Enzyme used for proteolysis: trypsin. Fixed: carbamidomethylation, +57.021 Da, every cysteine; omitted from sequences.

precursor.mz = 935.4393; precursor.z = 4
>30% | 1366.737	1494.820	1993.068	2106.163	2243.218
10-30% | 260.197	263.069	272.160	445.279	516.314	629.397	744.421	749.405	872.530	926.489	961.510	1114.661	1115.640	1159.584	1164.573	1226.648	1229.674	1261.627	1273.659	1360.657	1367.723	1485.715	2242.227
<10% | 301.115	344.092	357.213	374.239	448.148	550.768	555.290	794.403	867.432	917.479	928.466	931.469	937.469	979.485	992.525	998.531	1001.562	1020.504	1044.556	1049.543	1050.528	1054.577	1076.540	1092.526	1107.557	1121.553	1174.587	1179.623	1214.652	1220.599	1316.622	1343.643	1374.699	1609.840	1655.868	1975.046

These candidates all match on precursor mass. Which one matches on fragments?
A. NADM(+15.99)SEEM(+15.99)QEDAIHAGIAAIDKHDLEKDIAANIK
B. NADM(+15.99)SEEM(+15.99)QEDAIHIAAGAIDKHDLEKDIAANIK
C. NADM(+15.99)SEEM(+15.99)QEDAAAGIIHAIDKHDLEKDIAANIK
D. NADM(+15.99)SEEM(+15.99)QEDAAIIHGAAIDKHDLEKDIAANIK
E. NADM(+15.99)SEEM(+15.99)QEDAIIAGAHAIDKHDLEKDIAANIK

Option B.

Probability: 0.90
Fragment annotation: 260.20 (y2), 374.24 (y3), 445.28 (y4), 516.31 (y5), 629.40 (y6), 744.42 (y7), 872.53 (y8), 1001.56 (y9), 1114.66 (y10), 1229.67 (y11), 1366.74 (y12), 1494.82 (y13), 1609.84 (y14), 961.51 (y18^2), 1993.07 (y19), 2106.16 (y20), 2243.22 (y21), 301.12 (b3), 448.15 (b4), 357.21 (y3-NH3), 917.48 (y17-NH3^2), 1975.05 (y19-H2O), 1044.56 (y20-H2O^2), 263.07 (internal DM(+15.99))